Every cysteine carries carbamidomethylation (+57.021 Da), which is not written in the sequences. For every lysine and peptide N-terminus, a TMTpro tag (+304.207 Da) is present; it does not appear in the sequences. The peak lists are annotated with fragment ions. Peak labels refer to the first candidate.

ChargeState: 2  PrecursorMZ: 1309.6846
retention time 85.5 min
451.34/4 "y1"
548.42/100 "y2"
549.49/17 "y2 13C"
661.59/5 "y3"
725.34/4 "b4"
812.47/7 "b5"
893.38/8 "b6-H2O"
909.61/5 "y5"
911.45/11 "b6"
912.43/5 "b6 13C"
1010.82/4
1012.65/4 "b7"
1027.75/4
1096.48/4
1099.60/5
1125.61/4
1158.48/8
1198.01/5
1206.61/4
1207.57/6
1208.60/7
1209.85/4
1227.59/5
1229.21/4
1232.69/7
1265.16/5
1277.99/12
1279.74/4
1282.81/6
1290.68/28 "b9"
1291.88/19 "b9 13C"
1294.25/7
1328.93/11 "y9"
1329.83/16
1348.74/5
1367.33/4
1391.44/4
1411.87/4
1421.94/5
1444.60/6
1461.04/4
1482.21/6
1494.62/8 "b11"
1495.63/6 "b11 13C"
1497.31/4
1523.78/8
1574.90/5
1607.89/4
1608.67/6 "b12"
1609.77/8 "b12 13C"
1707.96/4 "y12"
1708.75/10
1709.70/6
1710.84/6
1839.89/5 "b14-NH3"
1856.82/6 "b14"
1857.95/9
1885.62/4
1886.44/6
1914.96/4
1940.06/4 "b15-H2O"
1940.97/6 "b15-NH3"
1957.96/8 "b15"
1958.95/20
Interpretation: AGEYSVTYDGFNTFTIPK
Probability: 99%
Mods: only the fixed ones
Bonds covered: 12 of 17
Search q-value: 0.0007
Precursor neutral mass: 2617.355 Da
Order not shown by the fragments: A1-Y4, Y8-D9, G10-F11

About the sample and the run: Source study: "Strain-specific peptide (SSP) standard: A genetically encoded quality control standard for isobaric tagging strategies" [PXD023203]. Species sampled: Mus musculus. Sample conditions: material: liver; mixed channels: liver from 8 mouse strains (129S1/SvImJ, A/J, C57BL/6J, CAST/EiJ, NOD/ShiLtJ, NZO/HlLtJ, PWK/PhJ, WSB/EiJ). The protease here was trypsin. Recorded with CID fragmentation (instrument: Orbitrap Eclipse). Low-resolution MS/MS; allow 0.5 m/z on fragment masses.